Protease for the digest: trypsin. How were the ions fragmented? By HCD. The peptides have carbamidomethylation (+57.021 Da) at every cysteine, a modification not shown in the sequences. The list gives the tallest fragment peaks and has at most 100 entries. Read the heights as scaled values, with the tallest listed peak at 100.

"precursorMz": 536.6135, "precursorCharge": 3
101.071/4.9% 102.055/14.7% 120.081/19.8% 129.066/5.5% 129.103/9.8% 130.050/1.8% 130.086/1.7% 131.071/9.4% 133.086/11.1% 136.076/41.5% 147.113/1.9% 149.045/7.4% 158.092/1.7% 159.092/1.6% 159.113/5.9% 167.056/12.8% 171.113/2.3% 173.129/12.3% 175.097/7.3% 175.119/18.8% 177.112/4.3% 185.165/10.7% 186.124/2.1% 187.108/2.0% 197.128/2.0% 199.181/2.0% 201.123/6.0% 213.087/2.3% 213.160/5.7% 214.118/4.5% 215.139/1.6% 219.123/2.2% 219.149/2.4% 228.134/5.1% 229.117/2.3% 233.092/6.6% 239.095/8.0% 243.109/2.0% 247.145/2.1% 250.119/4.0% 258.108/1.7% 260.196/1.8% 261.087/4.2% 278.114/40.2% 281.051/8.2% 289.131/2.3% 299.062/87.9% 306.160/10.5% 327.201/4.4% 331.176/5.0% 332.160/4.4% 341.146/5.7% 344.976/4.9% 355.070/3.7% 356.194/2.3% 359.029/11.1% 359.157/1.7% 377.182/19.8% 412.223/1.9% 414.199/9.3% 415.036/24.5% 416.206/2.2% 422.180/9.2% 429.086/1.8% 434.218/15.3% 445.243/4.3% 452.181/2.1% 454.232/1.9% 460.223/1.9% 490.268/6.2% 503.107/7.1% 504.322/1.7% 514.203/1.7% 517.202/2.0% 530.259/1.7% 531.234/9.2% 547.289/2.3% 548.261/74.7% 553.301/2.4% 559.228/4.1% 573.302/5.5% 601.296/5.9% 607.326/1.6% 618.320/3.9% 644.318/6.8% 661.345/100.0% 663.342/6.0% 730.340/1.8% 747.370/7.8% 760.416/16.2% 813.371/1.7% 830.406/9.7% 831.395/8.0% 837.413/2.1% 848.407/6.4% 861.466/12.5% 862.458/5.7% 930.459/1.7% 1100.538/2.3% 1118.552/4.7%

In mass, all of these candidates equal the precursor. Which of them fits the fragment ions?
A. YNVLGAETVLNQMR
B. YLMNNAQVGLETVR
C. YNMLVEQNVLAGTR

A = YNVLGAETVLNQMR. The b and y ions that match come to 16 for A, 1 for B and 2 for C.

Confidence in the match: very strong
Fragment assignments: 661.345 -> y5; 548.261 -> y4; 136.076 -> imm. Y; 278.114 -> b2; 377.182 -> b3; 175.119 -> y1; 760.416 -> y6; 434.218 -> y3; 102.055 -> imm. E; 861.466 -> y7; 173.129 -> TV-28 internal; 185.165 -> VL-28 internal; 306.160 -> y2; 830.406 -> b8-18; 531.234 -> y4-17; 831.395 -> b8-17; 747.370 -> b7; 644.318 -> y5-17; 848.407 -> b8; 490.268 -> b4; 201.123 -> TV internal; 601.296 -> b6-17; 213.160 -> VL internal; 129.066 -> GA internal; 228.134 -> LN internal; 331.176 -> y5^2; 101.071 -> imm. Q; 1118.552 -> y10; 214.118 -> NV internal; 327.201 -> NVL internal; 261.087 -> b2-17; 250.119 -> a2; 618.320 -> b6; 171.113 -> LG internal; 547.289 -> b5; 289.131 -> y2-17; 356.194 -> LNQ internal; 1100.538 -> y10-18; 416.206 -> y3-18; 186.124 -> NV-28 internal; 243.109 -> NQ internal; 730.340 -> b7-17; 359.157 -> GAET internal; 158.092 -> y1-17; 258.108 -> GAE internal; 930.459 -> b9-17; 530.259 -> b5-17; 607.326 -> y11-18^2